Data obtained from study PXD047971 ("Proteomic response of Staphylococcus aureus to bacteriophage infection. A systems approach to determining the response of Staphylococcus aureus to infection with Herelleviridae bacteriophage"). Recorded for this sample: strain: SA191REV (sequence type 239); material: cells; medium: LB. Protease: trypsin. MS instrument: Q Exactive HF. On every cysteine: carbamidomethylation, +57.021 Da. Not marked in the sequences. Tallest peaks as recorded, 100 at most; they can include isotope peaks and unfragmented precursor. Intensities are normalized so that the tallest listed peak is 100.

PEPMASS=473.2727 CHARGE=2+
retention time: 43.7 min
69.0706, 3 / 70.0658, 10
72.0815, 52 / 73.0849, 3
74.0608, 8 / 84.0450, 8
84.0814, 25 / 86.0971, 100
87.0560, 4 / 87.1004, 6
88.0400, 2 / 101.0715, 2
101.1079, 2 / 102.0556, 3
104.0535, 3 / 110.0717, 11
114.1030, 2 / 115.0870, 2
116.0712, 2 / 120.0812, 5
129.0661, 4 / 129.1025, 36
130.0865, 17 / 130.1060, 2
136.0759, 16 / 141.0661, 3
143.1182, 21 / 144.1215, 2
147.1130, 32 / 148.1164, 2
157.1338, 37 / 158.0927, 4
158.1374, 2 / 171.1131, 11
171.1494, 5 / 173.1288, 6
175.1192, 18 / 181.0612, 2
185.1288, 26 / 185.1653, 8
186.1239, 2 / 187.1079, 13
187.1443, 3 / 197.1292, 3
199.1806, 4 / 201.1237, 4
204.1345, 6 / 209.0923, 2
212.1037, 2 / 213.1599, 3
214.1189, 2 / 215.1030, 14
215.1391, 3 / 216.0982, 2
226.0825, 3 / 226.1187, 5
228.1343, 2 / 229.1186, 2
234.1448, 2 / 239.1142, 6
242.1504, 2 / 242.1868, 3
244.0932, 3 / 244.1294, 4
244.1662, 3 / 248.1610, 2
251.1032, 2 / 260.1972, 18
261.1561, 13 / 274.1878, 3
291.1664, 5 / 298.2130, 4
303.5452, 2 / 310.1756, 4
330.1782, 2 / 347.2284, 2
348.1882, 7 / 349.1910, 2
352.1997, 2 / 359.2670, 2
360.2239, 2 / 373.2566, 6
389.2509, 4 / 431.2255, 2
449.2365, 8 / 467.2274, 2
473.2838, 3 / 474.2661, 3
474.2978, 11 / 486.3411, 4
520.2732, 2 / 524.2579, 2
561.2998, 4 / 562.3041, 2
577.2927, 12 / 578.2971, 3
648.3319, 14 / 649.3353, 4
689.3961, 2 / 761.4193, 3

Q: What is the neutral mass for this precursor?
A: By the relation M = (m/z − 1.00728) × 2, M is 944.531 Da.

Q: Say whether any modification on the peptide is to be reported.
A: No modifications to list.

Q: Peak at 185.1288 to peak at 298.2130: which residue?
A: gap=113.0842; residue=leucine or isoleucine (L/I); residue mass=113.0841

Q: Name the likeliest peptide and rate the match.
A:
  ALIAGATGSGK: 99%

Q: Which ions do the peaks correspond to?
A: 147.1130 = y1+, 204.1345 = y2+, 291.1664 = y3+, 348.1882 = y4+, 449.2365 = y5+, 520.2732 = y6+, 577.2927 = y7+, 648.3319 = y8+, 761.4193 = y9+, 185.1288 = b2+, 298.2130 = b3+, 129.1025 = y1-H2O+, 130.0865 = y1-NH3+, 186.1239 = y2-H2O+, 187.1079 = y2-NH3+, 330.1782 = y4-H2O+, 431.2255 = y5-H2O+, 157.1338 = a2+, 242.1504 = int. IAG, 74.0608 = T immonium, 84.0814 = K-NH3 immonium, 86.0971 = L/I immonium, 101.1079 = K immonium, 87.1004 = L/I immonium 13C, 130.1060 = y1-H2O+ 13C, 148.1164 = y1+ 13C, 158.1374 = a2+ 13C, 349.1910 = y4+ 13C, 578.2971 = y7+ 13C, 649.3353 = y8+ 13C

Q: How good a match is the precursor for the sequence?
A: The calculated value is m/z 473.2718, and the resulting error is +1.9 ppm.

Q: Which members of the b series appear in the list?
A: b2 and b3.

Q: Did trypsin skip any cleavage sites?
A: Count: 0.

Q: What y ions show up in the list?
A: y1, y2, y3, y4, y5, y6, y7, y8 and y9.